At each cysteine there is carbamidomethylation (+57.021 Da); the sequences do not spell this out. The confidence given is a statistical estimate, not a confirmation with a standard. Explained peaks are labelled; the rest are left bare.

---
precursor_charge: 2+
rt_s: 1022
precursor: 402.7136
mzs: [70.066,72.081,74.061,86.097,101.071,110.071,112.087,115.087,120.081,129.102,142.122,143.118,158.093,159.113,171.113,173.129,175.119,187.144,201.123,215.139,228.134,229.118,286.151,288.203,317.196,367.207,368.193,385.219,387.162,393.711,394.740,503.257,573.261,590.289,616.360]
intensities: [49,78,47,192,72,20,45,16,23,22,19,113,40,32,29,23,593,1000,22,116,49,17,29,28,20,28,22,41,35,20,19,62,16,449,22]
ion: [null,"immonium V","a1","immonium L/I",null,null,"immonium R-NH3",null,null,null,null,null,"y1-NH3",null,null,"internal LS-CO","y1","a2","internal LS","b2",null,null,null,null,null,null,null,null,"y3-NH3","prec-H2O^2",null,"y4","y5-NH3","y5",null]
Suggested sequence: TLSVNDR
P(correct): 90%
PTMs: none
Monoisotopic mass: 803.4137 Da
Bonds covered: 3 of 6
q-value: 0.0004
Species: Frankia alni
Observed mass: 803.413 Da
Residues the ladder does not order: T1-L2, V4-D6

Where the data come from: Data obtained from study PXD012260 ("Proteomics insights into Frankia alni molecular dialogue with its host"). The sample material stems from Frankia alni ACN14a. Sample conditions: strain: ACN14a. Proteins were cut into peptides with trypsin. For these measurements the instrument was Q Exactive.